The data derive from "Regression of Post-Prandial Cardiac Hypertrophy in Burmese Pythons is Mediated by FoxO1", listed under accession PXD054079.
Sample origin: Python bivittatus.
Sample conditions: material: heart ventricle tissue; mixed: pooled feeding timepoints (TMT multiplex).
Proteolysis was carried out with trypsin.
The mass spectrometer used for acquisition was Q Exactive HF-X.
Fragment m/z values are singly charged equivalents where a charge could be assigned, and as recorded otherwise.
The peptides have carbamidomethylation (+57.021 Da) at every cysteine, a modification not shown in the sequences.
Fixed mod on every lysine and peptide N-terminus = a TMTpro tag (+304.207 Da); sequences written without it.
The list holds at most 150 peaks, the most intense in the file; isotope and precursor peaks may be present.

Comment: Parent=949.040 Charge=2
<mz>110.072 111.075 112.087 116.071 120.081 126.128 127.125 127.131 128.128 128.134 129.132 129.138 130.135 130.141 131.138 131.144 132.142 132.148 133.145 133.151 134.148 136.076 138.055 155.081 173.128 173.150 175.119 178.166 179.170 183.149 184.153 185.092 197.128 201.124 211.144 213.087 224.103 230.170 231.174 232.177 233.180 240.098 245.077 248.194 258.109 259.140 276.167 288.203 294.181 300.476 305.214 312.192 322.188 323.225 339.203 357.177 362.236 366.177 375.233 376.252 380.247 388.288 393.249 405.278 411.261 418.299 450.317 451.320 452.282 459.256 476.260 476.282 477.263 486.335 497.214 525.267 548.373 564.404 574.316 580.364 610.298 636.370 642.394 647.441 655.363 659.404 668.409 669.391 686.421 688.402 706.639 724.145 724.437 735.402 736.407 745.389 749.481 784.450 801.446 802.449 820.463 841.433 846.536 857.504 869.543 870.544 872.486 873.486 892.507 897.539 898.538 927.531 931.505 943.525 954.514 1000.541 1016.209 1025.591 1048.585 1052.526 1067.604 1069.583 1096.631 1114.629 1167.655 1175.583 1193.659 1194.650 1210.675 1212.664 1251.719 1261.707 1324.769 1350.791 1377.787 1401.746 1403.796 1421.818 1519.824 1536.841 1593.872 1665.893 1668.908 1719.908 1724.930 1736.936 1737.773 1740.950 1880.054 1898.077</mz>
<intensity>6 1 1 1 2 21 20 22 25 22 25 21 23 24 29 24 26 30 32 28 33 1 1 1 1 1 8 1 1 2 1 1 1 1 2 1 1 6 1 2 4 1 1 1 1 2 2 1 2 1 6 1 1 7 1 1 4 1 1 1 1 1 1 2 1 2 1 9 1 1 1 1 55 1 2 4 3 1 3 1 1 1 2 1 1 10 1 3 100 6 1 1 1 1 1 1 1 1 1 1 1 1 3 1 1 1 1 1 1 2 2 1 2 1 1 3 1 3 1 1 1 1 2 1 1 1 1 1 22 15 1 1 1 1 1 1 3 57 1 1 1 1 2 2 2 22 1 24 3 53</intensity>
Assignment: GDPLPIQADPLTVTR
How sure: almost certain, 99%
Modified residues: only the fixed ones
Elemental formula: C78[13C]7H142N20[15N]2O26
Backbone bonds with an ion: 13 of 14
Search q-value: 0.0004
From protein: Nicastrin (NCSTN, A0A9F2WH18)
Position in protein: 510-524
Protein's organism: Python bivittatus
Measured neutral mass: 1896.065 Da
Order taken from the database: P10-L11
Peaks accounted for:
112.087	immonium R-NH3
126.128	reporter
127.125	reporter
127.131	reporter
128.128	reporter
128.134	reporter
129.132	reporter
129.138	reporter
130.135	reporter
130.141	reporter
131.138	reporter
131.144	reporter
132.142	reporter
132.148	reporter
133.145	reporter
133.151	reporter
134.148	reporter
173.128	internal TV-CO
175.119	y1
183.149	internal PL-CO
184.153	internal PL-CO isotope
185.092	internal DP-CO
201.124	internal TV
211.144	internal PL
213.087	internal DP
259.140	y2-NH3
276.167	y2
294.181	internal PLT-H2O
305.214	intact tag
312.192	internal PLT
339.203	internal PIQ
362.236	b1
375.233	y3
411.261	internal PLTV
459.256	b2-H2O
476.282	y4
477.263	b2
525.267	internal PIQAD
574.316	b3
668.409	y6-H2O
669.391	b4-H2O
686.421	y6
784.450	b5
801.446	y7
869.543	a6
872.486	y8
897.539	b6
898.538	b6 isotope
1000.541	y9
1025.591	b7
1096.631	b8
1193.659	b9-H2O
1210.675	y11
1403.796	b11-H2O